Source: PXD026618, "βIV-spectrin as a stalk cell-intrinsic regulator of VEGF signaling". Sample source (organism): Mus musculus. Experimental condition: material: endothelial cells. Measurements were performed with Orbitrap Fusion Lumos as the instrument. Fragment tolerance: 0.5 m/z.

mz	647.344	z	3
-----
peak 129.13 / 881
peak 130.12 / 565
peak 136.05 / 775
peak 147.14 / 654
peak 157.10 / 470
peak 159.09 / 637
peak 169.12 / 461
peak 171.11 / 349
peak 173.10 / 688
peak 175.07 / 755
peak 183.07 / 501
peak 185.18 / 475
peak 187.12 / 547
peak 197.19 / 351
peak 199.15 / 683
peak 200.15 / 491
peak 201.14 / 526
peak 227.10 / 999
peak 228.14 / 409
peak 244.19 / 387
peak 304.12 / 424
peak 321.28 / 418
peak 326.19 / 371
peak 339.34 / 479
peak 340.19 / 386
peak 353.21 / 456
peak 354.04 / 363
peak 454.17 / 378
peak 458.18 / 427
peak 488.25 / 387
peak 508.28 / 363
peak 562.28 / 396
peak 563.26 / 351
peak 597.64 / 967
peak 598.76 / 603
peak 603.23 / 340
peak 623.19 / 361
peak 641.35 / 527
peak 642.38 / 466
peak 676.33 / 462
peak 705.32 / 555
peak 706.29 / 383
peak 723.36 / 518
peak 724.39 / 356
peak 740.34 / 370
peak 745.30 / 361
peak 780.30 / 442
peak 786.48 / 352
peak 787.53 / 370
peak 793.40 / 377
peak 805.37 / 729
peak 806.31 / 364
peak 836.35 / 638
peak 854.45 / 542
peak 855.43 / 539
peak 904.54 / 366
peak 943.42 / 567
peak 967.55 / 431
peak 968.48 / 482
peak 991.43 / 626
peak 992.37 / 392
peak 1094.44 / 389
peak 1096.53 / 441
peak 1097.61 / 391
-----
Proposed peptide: KM[+15.9949]FQATILSVENLQSSK
Confidence: near certain, 99%
Monoisotopic mass: 1939.0085 Da; Matched intensity: 19%; Bond coverage: 9 of 16; From protein: Nitric oxide synthase 3 (Nos3, P70313); Location: 756-772; Protein's organism: Mus musculus; Observed mass: 1939.010 Da
Fragment matches: 147.14 [y1], 321.28 [y3], 562.28 [y5], 641.35 [precursor-H2O^3], 676.33 [y6], 723.36 [b6], 805.37 [y7], 806.31 [y7 isotope], 836.35 [b7], 904.54 [y8], 991.43 [y9], 992.37 [y9 isotope]